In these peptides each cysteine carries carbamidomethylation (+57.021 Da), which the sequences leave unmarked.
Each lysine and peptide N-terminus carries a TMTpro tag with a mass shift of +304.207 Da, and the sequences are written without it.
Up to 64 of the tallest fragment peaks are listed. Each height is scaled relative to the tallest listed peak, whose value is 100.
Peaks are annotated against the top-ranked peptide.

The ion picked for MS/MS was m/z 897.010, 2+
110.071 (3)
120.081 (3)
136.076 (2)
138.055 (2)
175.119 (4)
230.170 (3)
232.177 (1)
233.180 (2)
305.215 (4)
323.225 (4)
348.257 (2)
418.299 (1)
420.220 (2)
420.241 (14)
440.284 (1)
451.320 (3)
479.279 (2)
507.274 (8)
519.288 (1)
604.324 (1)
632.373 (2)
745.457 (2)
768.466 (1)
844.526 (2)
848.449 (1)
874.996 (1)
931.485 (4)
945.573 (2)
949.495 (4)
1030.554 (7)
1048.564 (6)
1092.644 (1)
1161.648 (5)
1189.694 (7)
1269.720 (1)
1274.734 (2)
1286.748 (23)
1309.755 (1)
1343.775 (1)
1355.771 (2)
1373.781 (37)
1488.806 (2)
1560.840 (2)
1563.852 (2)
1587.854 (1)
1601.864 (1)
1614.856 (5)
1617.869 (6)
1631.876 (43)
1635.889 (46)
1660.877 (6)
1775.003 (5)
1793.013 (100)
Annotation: imm. F 120.081, y1+ 175.119, tag ion 305.215, y4+ 420.220, b1+ 420.241, a2+ 479.279, b2+ 507.274, y5+ 519.288, b3+ 604.324, y6+ 632.373, y7+ 745.457, y8+ 844.526, b5+ 848.449, b6-H2O+ 931.485, y9+ 945.573, b6+ 949.495, b7-H2O+ 1030.554, b7+ 1048.564, y10+ 1092.644, b8+ 1161.648, y11+ 1189.694, y12-NH3+ 1269.720, b9+ 1274.734, y12+ 1286.748, prec+ 1793.013
Leading candidate: DSPPFTVILVASSR (confidence 99%)
PTMs: only the fixed ones; Calculated monoisotopic mass: 1792.0055 Da; Matched intensity: 53%; Source protein: Ras-specific guanine nucleotide-releasing factor 1 (Rasgrf1, P28818); Position in protein: 554-567; Taxon: Rattus norvegicus; Neutral mass: 1792.005 Da; Order taken from the database: A11-S13

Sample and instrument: Origin (species): Rattus norvegicus. Experimental condition: material: hippocampus; time: aged (70 weeks old at start); tmt mix: ethanol gavage and water gavage rats; fraction: 13. The peptides result from digestion with trypsin. Tandem mass spectra were obtained on Q Exactive HF.